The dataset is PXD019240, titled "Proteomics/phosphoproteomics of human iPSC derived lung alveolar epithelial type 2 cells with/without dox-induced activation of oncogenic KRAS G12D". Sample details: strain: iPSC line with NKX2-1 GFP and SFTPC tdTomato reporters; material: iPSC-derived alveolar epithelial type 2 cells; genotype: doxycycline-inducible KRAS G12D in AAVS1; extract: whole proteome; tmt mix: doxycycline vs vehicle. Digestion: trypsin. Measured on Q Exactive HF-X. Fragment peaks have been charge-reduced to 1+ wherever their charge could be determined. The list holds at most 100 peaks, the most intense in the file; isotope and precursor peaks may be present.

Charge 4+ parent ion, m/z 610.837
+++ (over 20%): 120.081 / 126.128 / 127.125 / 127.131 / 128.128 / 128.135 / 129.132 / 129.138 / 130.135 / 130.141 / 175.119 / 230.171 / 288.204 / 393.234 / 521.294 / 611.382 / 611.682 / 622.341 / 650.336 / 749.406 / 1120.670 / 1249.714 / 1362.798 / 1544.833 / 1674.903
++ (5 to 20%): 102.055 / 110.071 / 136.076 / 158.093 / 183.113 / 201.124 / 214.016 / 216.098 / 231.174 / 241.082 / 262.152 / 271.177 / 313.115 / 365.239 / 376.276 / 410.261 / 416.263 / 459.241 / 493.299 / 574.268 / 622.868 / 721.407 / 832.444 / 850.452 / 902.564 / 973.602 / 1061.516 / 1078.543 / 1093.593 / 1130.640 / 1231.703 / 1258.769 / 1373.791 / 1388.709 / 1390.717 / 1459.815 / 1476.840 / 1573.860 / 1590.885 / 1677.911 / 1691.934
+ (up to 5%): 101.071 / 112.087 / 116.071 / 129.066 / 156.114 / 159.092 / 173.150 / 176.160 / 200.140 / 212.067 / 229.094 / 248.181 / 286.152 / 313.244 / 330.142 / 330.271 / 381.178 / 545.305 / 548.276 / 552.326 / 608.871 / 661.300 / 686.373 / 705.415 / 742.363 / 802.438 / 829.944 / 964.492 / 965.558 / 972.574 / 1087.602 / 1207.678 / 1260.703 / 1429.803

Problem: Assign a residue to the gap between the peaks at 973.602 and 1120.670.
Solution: The distance between the peaks is 147.068, which fits the residue mass of phenylalanine (F), 147.068.

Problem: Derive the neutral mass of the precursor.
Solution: The m/z less the proton mass (1.00728), all multiplied by 4, is 2439.319 Da.

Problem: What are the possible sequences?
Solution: [TMT6plex]-YQEVTNNLEFAK[TMT6plex]ELQR, 99%

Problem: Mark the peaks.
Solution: 175.119 y1, 416.263 y3, 545.305 y4, 902.564 y5, 973.602 y6, 1120.670 y7, 1249.714 y8, 1362.798 y9, 1476.840 y10, 1590.885 y11, 1691.934 y12, 393.234 b1, 521.294 b2, 650.336 b3, 749.406 b4, 850.452 b5, 964.492 b6, 1078.543 b7, 158.093 y1-17, 286.152 y2-17, 552.326 y7-17^2, 1231.703 y8-18, 1459.815 y10-17, 1573.860 y11-17, 1674.903 y12-17, 832.444 b5-18, 1061.516 b7-17, 365.239 a1, 493.299 a2, 622.341 a3, 721.407 a4, 183.113 internal VT-18, 201.124 internal VT, 216.098 internal TN, 229.094 internal NN, 330.142 internal TNN, 705.415 internal EFAK[TMT6plex], 101.071 immonium Q, 102.055 immonium E, 112.087 immonium R-17, 120.081 immonium F, 136.076 immonium Y, 230.171 intact tag, 126.128 reporter, 127.125 reporter, 127.131 reporter, 128.128 reporter, 128.135 reporter, 129.132 reporter, 129.138 reporter, 130.135 reporter, 130.141 reporter, 231.174 intact tag M+1

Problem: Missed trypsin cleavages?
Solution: 1, after K12.

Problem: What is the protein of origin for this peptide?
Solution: Caprin-1 (CAPRIN1, Q14444), residues 99 to 114.

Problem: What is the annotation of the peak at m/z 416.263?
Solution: The peak at m/z 416.263 belongs to y3, i.e. the last 3 residues (LQR), charge 1+.

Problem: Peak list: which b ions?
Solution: b1, b2, b3, b4, b5, b6 and b7.